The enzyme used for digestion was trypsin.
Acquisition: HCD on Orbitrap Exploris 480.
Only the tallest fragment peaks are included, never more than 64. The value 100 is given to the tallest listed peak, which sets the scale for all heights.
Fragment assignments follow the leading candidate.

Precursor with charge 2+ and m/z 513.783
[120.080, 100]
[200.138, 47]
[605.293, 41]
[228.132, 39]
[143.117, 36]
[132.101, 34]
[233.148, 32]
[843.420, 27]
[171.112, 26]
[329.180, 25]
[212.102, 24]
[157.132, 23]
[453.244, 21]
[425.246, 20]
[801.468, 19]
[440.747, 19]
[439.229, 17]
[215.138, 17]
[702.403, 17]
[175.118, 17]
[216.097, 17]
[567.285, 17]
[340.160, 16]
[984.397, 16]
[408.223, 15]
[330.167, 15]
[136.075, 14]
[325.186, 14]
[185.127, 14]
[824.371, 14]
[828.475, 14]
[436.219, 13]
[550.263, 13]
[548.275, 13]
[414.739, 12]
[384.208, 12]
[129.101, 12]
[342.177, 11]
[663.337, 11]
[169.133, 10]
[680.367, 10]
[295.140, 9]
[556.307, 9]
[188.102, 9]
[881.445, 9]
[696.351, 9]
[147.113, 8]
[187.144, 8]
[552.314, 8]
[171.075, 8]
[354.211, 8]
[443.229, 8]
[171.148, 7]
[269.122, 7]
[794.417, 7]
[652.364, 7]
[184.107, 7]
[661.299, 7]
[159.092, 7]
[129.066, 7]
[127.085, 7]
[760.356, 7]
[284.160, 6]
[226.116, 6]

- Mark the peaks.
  {"y1 +I": 132.101, "y2 +T": 233.148, "b2 +AG": 129.066, "b3 +P": 226.116, "b4 +N": 340.160, "b5 +I": 453.244, "b6 +N": 567.285, "b7 +I": 680.367, "b8 +N": 794.417, "y2-H2O": 215.138, "y3-H2O": 329.180, "y3-NH3": 330.167, "y5-H2O": 556.307, "b5-NH3": 436.219, "b6-NH3": 550.263, "b7-NH3": 663.337, "a5": 425.246, "internal GPN": 269.122, "internal PNI": 325.186, "internal NIN": 342.177, "internal PNIN": 439.229, "internal PNINI": 552.314}

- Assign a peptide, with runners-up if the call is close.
  AGPNININTI
Confidence in the match: 99%